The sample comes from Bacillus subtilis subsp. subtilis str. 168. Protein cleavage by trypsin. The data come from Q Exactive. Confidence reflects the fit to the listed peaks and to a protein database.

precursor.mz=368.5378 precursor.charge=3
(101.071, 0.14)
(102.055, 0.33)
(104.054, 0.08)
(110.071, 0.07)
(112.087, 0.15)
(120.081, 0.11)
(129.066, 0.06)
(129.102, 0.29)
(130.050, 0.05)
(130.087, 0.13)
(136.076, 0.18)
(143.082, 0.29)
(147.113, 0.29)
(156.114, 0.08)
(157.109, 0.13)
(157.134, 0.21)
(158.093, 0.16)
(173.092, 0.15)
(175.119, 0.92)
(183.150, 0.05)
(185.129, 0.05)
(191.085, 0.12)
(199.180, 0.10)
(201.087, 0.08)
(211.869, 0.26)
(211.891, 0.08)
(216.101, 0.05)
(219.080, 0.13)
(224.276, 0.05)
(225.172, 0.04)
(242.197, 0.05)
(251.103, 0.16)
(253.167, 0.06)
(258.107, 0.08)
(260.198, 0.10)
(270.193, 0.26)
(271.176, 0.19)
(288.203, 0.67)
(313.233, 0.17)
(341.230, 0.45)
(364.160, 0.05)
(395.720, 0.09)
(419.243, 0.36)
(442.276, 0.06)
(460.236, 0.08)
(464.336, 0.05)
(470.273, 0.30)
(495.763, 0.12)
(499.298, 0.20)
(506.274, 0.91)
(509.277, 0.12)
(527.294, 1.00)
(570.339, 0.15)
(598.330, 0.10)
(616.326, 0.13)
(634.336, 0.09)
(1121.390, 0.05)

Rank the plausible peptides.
{"RIAEGASMLR": "99%"}

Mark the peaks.
y1 at 175.119, y2 at 288.203, y3 at 419.243, y4 at 506.274, y6 at 634.336, b2 at 270.193, b3 at 341.230, b4 at 470.273, b5 at 527.294, b6 at 598.330, y1-H2O at 157.109, y1-NH3 at 158.093, y2-NH3 at 271.176, y6-H2O at 616.326, b2-NH3 at 253.167, a2 at 242.197, a3 at 313.233, a4 at 442.276, a5 at 499.298, a6 at 570.339, int. GA-CO at 101.071, int. GA at 129.066, int. IA-CO at 157.134, int. AE-CO at 173.092, int. IA at 185.129, int. SM-CO at 191.085, int. AE at 201.087, int. SM at 219.080, int. AEG at 258.107, immonium E at 102.055, immonium M at 104.054, immonium R-NH3 at 112.087